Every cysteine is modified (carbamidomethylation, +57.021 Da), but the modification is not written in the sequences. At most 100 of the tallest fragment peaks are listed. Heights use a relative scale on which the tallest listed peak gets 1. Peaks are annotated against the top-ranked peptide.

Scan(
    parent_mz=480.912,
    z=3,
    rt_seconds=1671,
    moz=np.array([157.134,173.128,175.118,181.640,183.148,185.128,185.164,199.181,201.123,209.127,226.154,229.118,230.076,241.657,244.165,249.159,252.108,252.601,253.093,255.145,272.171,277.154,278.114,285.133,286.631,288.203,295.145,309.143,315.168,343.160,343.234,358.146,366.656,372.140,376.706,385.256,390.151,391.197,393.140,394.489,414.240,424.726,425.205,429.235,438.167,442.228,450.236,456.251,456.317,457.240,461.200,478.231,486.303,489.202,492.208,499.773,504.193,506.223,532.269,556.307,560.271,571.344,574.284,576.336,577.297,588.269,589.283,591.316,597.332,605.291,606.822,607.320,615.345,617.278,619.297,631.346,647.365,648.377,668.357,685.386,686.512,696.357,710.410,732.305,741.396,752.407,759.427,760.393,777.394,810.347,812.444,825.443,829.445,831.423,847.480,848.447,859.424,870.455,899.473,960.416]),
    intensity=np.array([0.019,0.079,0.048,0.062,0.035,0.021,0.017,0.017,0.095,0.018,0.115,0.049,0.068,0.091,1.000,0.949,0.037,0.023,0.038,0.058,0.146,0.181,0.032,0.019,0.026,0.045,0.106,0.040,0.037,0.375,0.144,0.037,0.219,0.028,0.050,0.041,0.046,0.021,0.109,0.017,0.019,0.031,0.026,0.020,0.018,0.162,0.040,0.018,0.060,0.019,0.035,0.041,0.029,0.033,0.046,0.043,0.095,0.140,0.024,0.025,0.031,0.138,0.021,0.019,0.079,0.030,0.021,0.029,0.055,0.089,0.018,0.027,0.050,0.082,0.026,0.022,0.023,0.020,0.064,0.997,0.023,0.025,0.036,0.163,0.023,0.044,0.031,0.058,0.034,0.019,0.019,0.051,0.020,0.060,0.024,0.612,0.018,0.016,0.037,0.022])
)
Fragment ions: 175.12 -> y1, 272.17 -> y2, 385.26 -> y3, 486.30 -> y4, 615.35 -> y5, 752.41 -> y6, 376.71 -> y6(2+), 899.47 -> y7, 450.24 -> y7(2+), 499.77 -> y8(2+), 606.82 -> y10(2+), 255.15 -> y2-NH3, 597.33 -> y5-H2O
Interpretation: NNDVVFHETIPR
How sure: probable
Formula: C63H97N19O20
Monoisotopic mass: 1439.7157 Da
Share of listed intensity explained: 8%
Backbone bonds with an ion: 9 of 11
Source protein: Vacuolar membrane protein PEP3 (PEP3, P27801)
Specificity: one end was not made by the enzyme

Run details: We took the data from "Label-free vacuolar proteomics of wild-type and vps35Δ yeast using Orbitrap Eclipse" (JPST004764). Taxonomy: Saccharomyces cerevisiae. Digested with trypsin. Fragmentation: HCD; instrument: Orbitrap Eclipse.